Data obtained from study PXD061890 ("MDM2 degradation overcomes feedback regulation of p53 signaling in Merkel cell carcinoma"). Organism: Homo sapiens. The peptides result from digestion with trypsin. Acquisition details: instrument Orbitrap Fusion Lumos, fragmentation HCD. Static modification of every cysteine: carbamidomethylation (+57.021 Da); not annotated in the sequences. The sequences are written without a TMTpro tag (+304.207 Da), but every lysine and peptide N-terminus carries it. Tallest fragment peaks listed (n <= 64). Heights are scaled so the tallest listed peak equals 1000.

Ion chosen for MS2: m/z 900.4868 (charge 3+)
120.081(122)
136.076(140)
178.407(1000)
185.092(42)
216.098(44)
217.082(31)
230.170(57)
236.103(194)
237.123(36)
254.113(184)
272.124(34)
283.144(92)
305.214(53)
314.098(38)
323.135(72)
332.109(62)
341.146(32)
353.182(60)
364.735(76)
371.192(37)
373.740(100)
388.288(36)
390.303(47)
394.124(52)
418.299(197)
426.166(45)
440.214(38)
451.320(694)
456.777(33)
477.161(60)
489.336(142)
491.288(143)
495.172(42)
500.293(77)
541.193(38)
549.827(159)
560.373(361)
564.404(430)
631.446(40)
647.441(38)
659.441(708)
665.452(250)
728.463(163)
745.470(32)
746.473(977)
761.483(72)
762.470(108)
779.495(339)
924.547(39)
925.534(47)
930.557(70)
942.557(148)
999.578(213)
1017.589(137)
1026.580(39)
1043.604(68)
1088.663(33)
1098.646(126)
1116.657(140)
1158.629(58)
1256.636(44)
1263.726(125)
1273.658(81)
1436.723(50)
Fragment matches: 451.320 [y1] | 564.404 [y2] | 665.452 [y3] | 779.495 [y4] | 942.557 [y5] | 1043.604 [y6] | 1158.629 [y7] | 1273.658 [y8] | 1436.723 [y9] | 418.299 [b1] | 489.336 [b2] | 560.373 [b3] | 659.441 [b4] | 746.473 [b5] | 930.557 [b7] | 1017.589 [b8] | 1116.657 [b9] | 1263.726 [b10] | 647.441 [y3-H2O] | 761.483 [y4-H2O] | 762.470 [y4-NH3] | 924.547 [y5-H2O] | 925.534 [y5-NH3] | 1026.580 [y6-NH3] | 1256.636 [y8-NH3] | 728.463 [b5-H2O] | 999.578 [b8-H2O] | 1098.646 [b9-H2O] | 390.303 [a1] | 631.446 [a4] | 1088.663 [a9] | 185.092 [int(SP)] | 216.098 [int(NT)] | 217.082 [int(DT)] | 254.113 [int(SPS-H2O)] | 272.124 [int(SPS)] | 314.098 [int(DDT-H2O)] | 332.109 [int(DDT)] | 371.192 [int(VSPS)] | 394.124 [int(YDD)] | 426.166 [int(FYD)] | 495.172 [int(YDDT)] | 541.193 [int(FYDD)] | 120.081 [imm F] | 136.076 [imm Y] | 305.214 [whole tag]
Best hit: IAAVSPSSVFYDDTYNTLK [confident]
Calculated mass: 2698.4351 Da
Error: +1.3 ppm
Share of listed intensity explained: 75%
Bond coverage: 17 of 18
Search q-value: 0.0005
Protein's organism: Homo sapiens
Measured neutral mass: 2698.439 Da
Specificity: one end was not made by the enzyme
Order not shown by the fragments: P6-S7